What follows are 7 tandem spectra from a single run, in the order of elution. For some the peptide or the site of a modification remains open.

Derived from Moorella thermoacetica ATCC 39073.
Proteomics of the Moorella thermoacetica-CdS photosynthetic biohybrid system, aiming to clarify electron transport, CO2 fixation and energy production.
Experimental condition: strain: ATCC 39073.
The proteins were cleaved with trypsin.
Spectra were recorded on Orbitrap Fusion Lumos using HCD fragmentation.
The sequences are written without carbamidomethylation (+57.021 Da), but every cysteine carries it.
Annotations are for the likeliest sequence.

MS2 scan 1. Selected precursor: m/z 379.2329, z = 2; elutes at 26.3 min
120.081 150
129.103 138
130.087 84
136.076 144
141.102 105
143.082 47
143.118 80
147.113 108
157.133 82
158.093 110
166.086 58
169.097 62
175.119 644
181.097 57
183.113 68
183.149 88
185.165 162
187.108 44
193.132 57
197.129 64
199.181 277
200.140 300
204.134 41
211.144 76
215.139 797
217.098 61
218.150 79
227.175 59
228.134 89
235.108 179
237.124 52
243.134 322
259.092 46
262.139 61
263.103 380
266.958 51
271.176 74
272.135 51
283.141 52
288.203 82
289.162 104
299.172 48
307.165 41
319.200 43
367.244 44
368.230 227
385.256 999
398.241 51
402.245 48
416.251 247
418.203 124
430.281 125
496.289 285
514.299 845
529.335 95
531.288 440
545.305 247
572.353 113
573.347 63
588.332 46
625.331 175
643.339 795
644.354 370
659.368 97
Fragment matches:
147.11 → y1
218.15 → y2
319.20 → y3
416.25 → y4
529.34 → y5
228.13 → b2
129.10 → y1-18
130.09 → y1-17
398.24 → y4-18
200.14 → a2
Peptide call: NLLPTAK with an M+1 precursor
Match confidence: high

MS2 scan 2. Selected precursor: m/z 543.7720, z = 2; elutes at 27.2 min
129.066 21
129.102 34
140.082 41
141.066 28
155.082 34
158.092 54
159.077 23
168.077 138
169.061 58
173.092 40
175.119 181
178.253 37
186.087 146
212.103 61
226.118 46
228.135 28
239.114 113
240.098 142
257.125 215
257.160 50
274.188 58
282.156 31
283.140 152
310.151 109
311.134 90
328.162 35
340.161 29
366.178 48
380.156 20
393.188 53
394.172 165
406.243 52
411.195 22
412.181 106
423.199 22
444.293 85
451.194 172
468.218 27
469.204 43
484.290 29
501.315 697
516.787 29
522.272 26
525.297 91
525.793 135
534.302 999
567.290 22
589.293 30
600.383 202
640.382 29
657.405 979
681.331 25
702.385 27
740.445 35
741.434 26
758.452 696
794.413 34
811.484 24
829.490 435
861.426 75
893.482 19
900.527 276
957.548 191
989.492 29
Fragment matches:
175.12 → y1
861.43 → y7
989.49 → y8
226.12 → b2
340.16 → b3
158.09 → y1-17
Peptide call: PQNLEQMAR
Match confidence: very low

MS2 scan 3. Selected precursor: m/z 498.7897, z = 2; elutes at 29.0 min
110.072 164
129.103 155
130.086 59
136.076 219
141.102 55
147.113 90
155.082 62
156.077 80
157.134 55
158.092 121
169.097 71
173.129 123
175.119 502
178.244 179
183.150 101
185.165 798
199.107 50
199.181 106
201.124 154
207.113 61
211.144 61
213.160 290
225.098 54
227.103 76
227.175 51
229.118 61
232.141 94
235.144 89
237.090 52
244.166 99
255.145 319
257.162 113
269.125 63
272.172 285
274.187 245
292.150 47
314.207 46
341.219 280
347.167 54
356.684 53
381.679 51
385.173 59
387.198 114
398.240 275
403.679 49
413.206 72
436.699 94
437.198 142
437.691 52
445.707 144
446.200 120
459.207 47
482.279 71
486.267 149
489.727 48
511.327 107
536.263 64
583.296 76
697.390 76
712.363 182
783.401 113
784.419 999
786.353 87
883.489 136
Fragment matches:
147.11 → y1
244.17 → y2
341.22 → y3
398.24 → y4
511.33 → y5
697.39 → y7
784.42 → y8
883.49 → y9
213.16 → b2
129.10 → y1-18
130.09 → y1-17
185.17 → a2
Peptide call: LVSGEIGPPK
Match confidence: very high

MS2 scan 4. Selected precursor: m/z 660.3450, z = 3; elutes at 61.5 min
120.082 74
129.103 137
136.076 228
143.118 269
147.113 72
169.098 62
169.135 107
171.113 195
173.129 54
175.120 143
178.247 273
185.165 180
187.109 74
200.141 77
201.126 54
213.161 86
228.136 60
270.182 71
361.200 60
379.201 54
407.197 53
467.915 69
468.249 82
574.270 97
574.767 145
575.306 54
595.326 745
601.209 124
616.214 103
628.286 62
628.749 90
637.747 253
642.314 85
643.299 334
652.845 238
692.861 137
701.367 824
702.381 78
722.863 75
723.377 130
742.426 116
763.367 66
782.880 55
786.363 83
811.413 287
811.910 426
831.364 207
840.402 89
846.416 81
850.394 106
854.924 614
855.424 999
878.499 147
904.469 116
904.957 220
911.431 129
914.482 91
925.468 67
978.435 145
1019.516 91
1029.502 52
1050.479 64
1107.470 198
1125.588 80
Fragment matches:
175.12 → y1
742.43 → y7
595.33 → y11^2
652.85 → y12^2
701.37 → y13^2
811.41 → y15^2
854.92 → y16^2
904.47 → y17^2
171.11 → b2
270.18 → b3
846.42 → b9
692.86 → y13-17^2
143.12 → a2
407.20 → int VSGY
120.08 → imm. F
136.08 → imm. Y
811.91 → y15^2 13C
855.42 → y16^2 13C
Peptide call: GLVSGYPDGSFRPGQVVSR with an M+1 precursor
Match confidence: very high

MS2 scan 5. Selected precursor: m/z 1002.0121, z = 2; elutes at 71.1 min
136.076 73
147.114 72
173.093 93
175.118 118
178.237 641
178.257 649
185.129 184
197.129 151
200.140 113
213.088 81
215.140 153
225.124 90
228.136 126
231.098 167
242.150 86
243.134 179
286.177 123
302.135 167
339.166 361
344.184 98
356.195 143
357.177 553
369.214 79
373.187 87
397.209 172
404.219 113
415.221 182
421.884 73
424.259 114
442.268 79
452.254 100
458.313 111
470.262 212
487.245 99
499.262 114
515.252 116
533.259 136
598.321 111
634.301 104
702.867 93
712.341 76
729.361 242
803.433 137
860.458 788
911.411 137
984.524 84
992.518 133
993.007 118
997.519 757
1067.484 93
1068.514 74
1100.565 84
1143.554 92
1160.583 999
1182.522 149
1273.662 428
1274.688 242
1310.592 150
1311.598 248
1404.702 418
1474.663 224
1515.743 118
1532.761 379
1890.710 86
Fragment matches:
175.12 → y1
404.22 → y3
803.43 → y8
860.46 → y9
997.52 → y10
499.26 → y10^2
1160.58 → y11
1273.66 → y12
1404.70 → y13
1532.76 → y14
243.13 → b2
357.18 → b3
470.26 → b4
598.32 → b5
729.36 → b6
1143.55 → y11-17
1515.74 → y14-17
225.12 → b2-18
339.17 → b3-18
452.25 → b4-18
712.34 → b6-17
215.14 → a2
442.27 → a4
992.52 → precursor-18^2
993.01 → precursor-17^2
173.09 → int AT
200.14 → int IN-28
228.14 → int IN
242.15 → int IQ
286.18 → int ATL
356.20 → int NIQ
373.19 → int IQM
136.08 → imm. Y
Peptide call: EINIQMIYHGGGATLQTR with an M+1 precursor
Match confidence: very high

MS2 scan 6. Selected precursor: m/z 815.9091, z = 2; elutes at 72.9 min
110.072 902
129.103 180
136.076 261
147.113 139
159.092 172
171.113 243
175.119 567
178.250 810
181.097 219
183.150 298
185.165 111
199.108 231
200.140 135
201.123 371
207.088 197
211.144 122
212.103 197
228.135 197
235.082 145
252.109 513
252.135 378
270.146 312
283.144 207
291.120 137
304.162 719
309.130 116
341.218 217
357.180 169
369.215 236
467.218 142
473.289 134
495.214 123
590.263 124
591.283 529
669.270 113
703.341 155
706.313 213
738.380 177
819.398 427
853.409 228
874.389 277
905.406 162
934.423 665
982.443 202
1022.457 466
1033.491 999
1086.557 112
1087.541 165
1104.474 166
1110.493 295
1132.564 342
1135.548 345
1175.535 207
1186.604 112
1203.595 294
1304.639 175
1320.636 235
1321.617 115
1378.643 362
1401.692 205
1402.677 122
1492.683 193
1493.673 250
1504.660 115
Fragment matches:
175.12 → y1
591.28 → y6
706.31 → y7
819.40 → y8
934.42 → y9
1033.49 → y10
1132.56 → y11
1203.60 → y12
1304.64 → y13
1401.69 → y14
1135.55 → b11-18
201.12 → a2
252.14 → int PTA-18
270.15 → int PTA
369.22 → int PTAV
Peptide call: DIPTAVVDLDNSGASR with an M+1 precursor
Match confidence: very high

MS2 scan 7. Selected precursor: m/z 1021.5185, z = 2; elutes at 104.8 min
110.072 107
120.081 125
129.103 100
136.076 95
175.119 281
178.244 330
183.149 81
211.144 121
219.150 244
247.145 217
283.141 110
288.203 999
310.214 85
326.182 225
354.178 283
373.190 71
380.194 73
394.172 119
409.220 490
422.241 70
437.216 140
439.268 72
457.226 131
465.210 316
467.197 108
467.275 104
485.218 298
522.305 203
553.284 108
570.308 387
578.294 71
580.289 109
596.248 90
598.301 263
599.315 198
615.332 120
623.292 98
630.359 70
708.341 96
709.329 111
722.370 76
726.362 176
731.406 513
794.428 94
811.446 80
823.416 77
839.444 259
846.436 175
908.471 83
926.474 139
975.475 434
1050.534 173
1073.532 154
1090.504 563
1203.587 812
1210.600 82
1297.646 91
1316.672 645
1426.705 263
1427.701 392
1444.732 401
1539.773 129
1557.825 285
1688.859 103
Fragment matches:
175.12 → y1
288.20 → y2
630.36 → y5
731.41 → y6
846.44 → y7
975.48 → y8
1090.50 → y9
1203.59 → y10
1316.67 → y11
1444.73 → y12
1557.83 → y13
1688.86 → y14
283.14 → b3
354.18 → b4
485.22 → b5
598.30 → b6
726.36 → b7
839.44 → b8
1427.70 → y12-17
580.29 → b6-18
709.33 → b7-17
1050.53 → b10-17
326.18 → a4
457.23 → a5
570.31 → a6
811.45 → a8
373.19 → int MLQ
Peptide call: KN(-17.03)GAMLQIIDEDTLNDLR
Match confidence: moderate